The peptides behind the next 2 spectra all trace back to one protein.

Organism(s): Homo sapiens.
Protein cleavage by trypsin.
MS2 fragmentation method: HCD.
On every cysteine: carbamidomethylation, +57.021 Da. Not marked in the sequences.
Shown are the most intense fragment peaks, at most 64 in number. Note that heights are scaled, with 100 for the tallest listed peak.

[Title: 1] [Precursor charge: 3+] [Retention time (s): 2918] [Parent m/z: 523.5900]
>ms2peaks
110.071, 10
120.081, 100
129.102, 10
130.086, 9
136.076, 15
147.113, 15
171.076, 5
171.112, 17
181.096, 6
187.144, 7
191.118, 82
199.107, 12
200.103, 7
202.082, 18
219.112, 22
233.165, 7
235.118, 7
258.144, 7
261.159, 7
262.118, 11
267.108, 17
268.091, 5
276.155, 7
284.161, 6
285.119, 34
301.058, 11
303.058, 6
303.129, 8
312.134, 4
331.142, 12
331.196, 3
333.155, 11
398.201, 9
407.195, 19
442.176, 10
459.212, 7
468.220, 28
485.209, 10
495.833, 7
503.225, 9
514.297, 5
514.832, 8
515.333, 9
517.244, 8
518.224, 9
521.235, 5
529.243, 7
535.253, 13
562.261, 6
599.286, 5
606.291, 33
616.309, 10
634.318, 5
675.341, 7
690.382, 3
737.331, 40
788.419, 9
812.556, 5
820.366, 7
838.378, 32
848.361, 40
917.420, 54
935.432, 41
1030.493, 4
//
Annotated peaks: imm F 120.081, y1-H2O 129.102, y1-NH3 130.086, y1 147.113, internal PT-CO 171.112, internal PT-H2O 181.096, a2 191.118, internal PT 199.107, internal AQ 200.103, internal NS 202.082, b2 219.112, y2-H2O 258.144, internal FN 262.118, y2 276.155, internal NST-H2O 285.119, internal NST 303.129, internal MAQ 331.142, b3 333.155, y3 407.195, y8-H2O^2+ 459.212, y8^2+ 468.220, b5-H2O 503.225, y4-H2O 517.244, y4-NH3 518.224, b5 521.235, internal PTMAQ 529.243, y4 535.253, y5 606.291, b6-H2O 616.309, b6 634.318, y6 737.331, y7-H2O 820.366, y7 838.378, y8-H2O 917.420, y8 935.432
Match: AFNSTLPTMAQMEK (0.90)

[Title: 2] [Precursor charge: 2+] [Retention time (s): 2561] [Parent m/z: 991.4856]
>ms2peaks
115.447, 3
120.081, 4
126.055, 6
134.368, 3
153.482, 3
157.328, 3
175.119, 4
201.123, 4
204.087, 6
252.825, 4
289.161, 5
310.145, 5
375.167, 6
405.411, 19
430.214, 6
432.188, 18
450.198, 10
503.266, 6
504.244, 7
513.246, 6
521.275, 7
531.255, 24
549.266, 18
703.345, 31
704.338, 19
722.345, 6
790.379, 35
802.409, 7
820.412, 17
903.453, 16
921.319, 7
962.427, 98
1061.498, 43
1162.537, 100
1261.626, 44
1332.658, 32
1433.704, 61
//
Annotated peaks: imm F 120.081, y1 175.119, internal VT 201.123, y2 289.161, b4-H2O 375.167, b5-H2O 432.188, b5 450.198, a6 521.275, y10^2+ 531.255, b6 549.266, y6 703.345, y7 790.379, b9-H2O 802.409, b9 820.412, b10-H2O 903.453, y9 962.427, y10 1061.498, y11 1162.537, y12 1261.626, y13 1332.658, y14 1433.704
Match: TGSFGVTAVTVGDSNSNVNR (0.99)

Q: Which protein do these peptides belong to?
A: CD44 antigen (CD44, P16070).

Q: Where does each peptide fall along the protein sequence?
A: AFNSTLPTMAQMEK (55-68), TGSFGVTAVTVGDSNSNVNR (581-600).

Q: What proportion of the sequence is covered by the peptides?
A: Of the 742 residues in the protein, the peptides cover 34, or 5%.